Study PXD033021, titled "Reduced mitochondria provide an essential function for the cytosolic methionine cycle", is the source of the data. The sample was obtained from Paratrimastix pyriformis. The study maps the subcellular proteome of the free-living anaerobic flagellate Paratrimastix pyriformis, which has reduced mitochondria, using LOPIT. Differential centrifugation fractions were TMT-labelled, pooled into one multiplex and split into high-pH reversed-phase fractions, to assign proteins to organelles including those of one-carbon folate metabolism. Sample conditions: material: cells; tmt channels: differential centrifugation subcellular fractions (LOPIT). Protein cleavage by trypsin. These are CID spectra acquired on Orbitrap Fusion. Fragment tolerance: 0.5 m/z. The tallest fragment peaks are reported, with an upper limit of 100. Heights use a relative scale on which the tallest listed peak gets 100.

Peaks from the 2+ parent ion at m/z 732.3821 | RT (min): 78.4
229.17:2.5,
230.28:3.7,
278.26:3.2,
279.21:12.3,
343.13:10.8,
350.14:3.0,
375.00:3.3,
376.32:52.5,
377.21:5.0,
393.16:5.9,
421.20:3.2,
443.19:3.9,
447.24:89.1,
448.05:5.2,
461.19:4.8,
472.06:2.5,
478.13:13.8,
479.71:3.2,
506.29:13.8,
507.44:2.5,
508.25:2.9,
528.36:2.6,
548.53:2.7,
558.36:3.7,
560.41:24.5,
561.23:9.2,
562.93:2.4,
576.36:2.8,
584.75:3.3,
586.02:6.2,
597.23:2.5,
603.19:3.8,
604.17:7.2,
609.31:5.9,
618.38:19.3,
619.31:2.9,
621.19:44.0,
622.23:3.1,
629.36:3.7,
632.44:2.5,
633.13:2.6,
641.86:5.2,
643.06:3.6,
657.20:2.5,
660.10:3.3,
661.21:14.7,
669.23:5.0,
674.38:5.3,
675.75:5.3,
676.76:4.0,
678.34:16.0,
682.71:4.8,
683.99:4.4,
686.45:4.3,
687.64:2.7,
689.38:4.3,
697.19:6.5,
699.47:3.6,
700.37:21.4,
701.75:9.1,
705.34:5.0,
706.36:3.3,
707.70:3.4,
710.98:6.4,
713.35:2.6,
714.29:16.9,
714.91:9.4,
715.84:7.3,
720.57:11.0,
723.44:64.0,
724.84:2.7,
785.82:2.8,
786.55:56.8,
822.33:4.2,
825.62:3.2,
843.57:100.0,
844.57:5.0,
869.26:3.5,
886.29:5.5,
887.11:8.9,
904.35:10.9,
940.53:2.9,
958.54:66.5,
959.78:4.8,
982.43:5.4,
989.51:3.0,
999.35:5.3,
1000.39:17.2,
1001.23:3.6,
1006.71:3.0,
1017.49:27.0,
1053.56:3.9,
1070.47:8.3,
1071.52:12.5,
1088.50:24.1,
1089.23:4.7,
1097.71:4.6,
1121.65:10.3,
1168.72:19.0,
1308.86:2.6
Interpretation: LDNYDGPELAK[+229.1629]
Estimated probability: 99%
Chemical formula: C62[13C]4H103N14[15N]O22; Explained intensity: 69%; Backbone bonds with an ion: 9 of 10; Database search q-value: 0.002; Source protein: Clathrin heavy chain (PAPYR_10260, A0ABQ8U846); Position in protein: 1041-1051; Order not shown by the fragments: L1-D2
Explained peaks:
229.17	b2+
343.13	b3+
376.32	y1+
377.21	y1+ iso1
447.24	y2+
448.05	y2+ iso1
506.29	b4+
507.44	b4+ iso1
560.41	y3+
561.23	y3+ iso1
603.19	b5-H2O+
604.17	b5-NH3+
618.38	y9++
621.19	b5+
622.23	b5+ iso1
661.21	b6-NH3+
678.34	b6+
689.38	y4+
723.44	parent-H2O++
786.55	y5+
825.62	y6-H2O+
843.57	y6+
844.57	y6+ iso1
886.29	b8-H2O+
904.35	b8+
940.53	y7-H2O+
958.54	y7+
989.51	a9+
1000.39	b9-NH3+
1001.23	b9-NH3+ iso1
1017.49	b9+
1070.47	b10-H2O+
1071.52	b10-NH3+
1088.50	b10+
1121.65	y8+